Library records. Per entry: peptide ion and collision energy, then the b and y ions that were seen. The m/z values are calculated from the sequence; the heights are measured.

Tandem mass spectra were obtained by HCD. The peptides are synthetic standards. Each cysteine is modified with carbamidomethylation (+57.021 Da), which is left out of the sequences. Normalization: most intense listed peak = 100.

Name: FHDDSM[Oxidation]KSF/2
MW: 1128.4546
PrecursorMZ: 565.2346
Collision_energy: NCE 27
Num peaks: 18
166.086 10 y1
253.118 33 y2
285.135 100 b2
381.213 12 y3
400.162 24 b3
439.179 14 b7 2+
482.695 56 b8 2+
491.700 93 y8 2+
515.188 14 b4
528.249 2 y4
602.221 7 b5
615.281 8 y5
730.308 15 y6
749.256 27 b6
845.335 77 y7
877.351 26 b7
964.383 2 b8
982.393 7 y8

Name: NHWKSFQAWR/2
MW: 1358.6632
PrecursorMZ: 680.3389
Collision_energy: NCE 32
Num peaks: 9
175.119 23 y1
252.109 100 b2
438.188 23 b3
560.294 8 y4
623.317 26 y9 2+
707.362 6 y5
794.394 42 y6
922.489 65 y7
1108.569 85 y8

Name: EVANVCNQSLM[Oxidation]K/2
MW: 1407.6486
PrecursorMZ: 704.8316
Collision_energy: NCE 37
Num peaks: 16
147.113 31 y1
229.118 100 b2
294.148 82 y2
300.155 21 b3
407.232 34 y3
414.198 24 b4
448.702 9 y7 2+
494.264 61 y4
513.267 9 b5
622.323 18 y5
736.366 36 y6
896.396 87 y7
915.399 4 b8
995.465 25 y8
1109.508 9 y9
1180.545 17 y10

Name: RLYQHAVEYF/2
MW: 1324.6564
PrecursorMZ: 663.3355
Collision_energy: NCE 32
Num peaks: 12
166.086 13 y1
329.150 20 y2
349.690 85 b5 2+
385.209 100 b6 2+
434.743 45 b7 2+
499.264 85 b8 2+
561.314 33 b4
580.796 14 b9 2+
698.373 14 b5
769.410 19 b6
868.479 20 b7
997.521 26 b8

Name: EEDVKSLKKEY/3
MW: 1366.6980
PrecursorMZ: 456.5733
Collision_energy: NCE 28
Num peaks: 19
182.081 22 y1
259.092 7 b2
284.160 3 y4 2+
311.124 2 y2
340.703 5 y5 2+
374.119 2 b3
384.219 21 y6 2+
439.219 12 y3
448.266 62 y7 2+
473.188 1 b4
497.800 60 y8 2+
529.298 5 b9 2+
555.314 100 y9 2+
567.314 18 y4
593.819 84 b10 2+
619.835 20 y10 2+
680.398 3 y5
767.430 10 y6
895.525 2 y7

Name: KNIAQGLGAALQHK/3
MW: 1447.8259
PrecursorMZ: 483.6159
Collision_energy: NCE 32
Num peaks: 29
147.113 9 y1
214.137 1 b4 2+
243.145 1 b2
263.161 5 y4 2+
278.166 13 b5 2+
284.172 35 y2
298.679 15 y5 2+
306.677 12 b6 2+
334.198 10 y6 2+
356.229 6 b3
362.709 21 y7 2+
412.230 12 y3
419.251 2 y8 2+
427.266 15 b4
447.761 2 y9 2+
525.314 28 y4
547.309 4 y11 2+
555.325 6 b5
596.352 42 y5
612.346 74 b6
660.873 5 y13 2+
667.389 18 y6
724.410 100 y7
782.452 20 b8
837.494 5 y8
853.489 7 b9
894.516 13 y9
924.526 2 b10
1093.611 2 y11